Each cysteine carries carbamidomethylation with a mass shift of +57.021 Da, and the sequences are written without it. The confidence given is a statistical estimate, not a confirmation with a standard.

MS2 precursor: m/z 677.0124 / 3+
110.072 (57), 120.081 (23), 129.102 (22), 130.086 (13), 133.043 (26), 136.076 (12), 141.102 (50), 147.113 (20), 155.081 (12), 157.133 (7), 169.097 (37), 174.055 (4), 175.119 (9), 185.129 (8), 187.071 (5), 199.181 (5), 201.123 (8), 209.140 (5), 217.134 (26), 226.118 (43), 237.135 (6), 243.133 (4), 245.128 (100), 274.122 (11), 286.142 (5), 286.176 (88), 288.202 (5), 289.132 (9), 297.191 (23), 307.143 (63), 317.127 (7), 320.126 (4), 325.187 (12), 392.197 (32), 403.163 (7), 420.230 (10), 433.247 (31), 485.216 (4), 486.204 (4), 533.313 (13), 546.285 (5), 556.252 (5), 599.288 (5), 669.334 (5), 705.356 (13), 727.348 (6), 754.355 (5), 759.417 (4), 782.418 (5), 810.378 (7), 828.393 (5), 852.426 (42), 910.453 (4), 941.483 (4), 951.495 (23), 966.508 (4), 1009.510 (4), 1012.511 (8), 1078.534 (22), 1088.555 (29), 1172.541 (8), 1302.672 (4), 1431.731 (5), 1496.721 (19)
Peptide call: PAGVCLETLHVFGDLLCK, high, 99%
Monoisotopic mass: 2028.0173 Da; Error: -0.9 ppm; Matched intensity: 61%; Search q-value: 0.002; Neutral mass: 2028.015 Da; Order taken from the database: P1-A2, G13-D14
Matched peaks: 307.143 is y_2, 110.072 is imm. H, 141.102 is a_2, 226.118 is b_3, 852.426 is y_7, 169.097 is b_2, 1088.555 is y_9, 133.043 is imm. C(cam), 297.191 is a_4, 951.495 is y_8, 120.081 is imm. F, 1078.534 is b_10, 129.102 is y_1-H2O, 147.113 is y_1, 1496.721 is b_14, 705.356 is y_6, 130.086 is y_1-NH3, 533.313 is y_4, 325.187 is b_4, 274.122 is internal CL, 420.230 is y_3, 289.132 is y_2-H2O, 317.127 is internal GVC, 403.163 is internal CLE, 810.378 is b_8-H2O, 727.348 is b_7, 237.135 is internal HV, 1431.731 is y_12, 828.393 is b_8, 209.140 is internal HV-CO, 320.126 is internal FGD, 243.133 is internal LE, 941.483 is b_9, 485.216 is b_5, 1302.672 is y_11

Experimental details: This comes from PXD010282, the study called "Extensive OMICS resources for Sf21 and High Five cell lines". The study's record names Spodoptera frugiperda and Trichoplusia ni. Conditions of this sample: strain: Sf21; material: cells; extract: tryptic peptides, high pH reversed-phase prefractionated; method: MaxQuant Andromeda peak list, HCD FTMS. Peptides were generated by digestion with trypsin. Fragment peaks have been charge-reduced to 1+ wherever their charge could be determined.